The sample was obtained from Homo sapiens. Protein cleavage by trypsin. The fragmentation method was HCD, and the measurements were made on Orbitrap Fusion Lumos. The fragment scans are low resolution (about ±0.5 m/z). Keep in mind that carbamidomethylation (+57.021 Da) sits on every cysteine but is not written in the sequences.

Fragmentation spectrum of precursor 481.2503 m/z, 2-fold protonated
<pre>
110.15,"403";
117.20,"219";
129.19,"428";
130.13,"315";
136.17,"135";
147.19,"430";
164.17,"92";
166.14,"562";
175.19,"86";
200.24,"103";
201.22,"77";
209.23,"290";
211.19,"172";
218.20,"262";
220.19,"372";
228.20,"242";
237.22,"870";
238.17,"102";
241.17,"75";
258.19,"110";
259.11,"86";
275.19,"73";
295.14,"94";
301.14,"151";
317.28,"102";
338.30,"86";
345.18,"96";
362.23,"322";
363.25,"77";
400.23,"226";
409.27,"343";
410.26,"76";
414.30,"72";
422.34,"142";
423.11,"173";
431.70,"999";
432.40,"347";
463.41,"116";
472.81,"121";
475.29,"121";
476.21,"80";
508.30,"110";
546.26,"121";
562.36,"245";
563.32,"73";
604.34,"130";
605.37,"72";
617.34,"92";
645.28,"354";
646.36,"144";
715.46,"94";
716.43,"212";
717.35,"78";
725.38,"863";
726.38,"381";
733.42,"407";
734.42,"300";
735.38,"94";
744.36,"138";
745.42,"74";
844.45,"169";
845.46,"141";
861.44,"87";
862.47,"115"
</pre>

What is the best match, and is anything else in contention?
VHYMNVAK 99%

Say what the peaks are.
y1 147.19
y2 218.20
y3 317.28
y5 562.36
y6 725.38
y7 862.47
y7 2+ 431.70
b2 237.22
b3 400.23
b5 645.28
b6 744.36
y1-H2O 129.19
y2-H2O 200.24
y4-NH3 414.30
a2 209.23
a5 617.34
a6 716.43
immonium H 110.15
immonium Y 136.17
y5 M+1 563.32
b5 M+1 646.36
y6 M+1 726.38
b6 M+1 745.42

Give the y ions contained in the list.
y1, y2, y3, y5, y6 and y7.

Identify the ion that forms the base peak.
The m/z 431.70 peak is y7 2+, meaning the last 7 residues (HYMNVAK), charge 2+.

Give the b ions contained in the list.
b2, b3, b5 and b6.